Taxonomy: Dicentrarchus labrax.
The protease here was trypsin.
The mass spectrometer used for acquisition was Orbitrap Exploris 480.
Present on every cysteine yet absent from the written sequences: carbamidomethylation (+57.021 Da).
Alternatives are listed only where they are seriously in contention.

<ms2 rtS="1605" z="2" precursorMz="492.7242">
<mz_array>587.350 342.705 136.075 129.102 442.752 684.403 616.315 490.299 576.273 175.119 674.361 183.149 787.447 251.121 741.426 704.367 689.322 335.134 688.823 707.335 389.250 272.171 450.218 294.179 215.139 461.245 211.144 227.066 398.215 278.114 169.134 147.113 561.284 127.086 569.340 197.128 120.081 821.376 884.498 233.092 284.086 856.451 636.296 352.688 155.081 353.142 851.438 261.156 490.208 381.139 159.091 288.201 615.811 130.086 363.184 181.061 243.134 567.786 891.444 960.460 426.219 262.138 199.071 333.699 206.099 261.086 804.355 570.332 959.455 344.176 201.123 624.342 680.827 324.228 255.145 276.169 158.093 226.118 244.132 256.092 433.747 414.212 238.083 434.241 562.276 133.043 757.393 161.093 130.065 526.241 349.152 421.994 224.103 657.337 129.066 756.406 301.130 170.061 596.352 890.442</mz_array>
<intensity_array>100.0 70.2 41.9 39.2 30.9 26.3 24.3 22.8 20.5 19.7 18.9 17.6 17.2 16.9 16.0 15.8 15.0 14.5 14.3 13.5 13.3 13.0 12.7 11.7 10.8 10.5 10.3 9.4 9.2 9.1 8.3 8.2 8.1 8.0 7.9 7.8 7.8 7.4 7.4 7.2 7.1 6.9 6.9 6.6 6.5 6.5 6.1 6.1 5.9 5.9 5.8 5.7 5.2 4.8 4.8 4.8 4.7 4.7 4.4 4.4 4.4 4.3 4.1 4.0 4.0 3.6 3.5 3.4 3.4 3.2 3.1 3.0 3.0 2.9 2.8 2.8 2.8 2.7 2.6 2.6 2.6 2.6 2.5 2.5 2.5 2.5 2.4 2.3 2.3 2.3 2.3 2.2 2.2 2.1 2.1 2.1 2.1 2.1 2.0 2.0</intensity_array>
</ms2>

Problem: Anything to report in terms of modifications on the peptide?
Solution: None to report.

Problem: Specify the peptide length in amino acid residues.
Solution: The peptide has 8 residues.

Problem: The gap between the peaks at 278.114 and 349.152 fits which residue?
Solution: Difference 71.038, in line with alanine (A) (residue mass 71.037).

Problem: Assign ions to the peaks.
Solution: 147.11: y(1); 262.14: y(2); 363.18: y(3); 450.22: y(4); 636.30: y(5); 707.34: y(6); 821.38: y(7); 278.11: b(2); 349.15: b(3); 129.10: y(1)-H2O; 130.09: y(1)-NH3; 244.13: y(2)-H2O; 689.32: y(6)-H2O; 804.36: y(7)-NH3; 261.09: b(2)-NH3; 136.08: immonium Y; 159.09: immonium W

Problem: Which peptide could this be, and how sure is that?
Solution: YNAWSTDK - 99%
Probably co-isolated: VPLLYHNK [z=2] - 197.13: b(2); 261.16: y(2); 398.22: y(3); 674.36: y(5); 787.45: y(6); 884.50: y(7)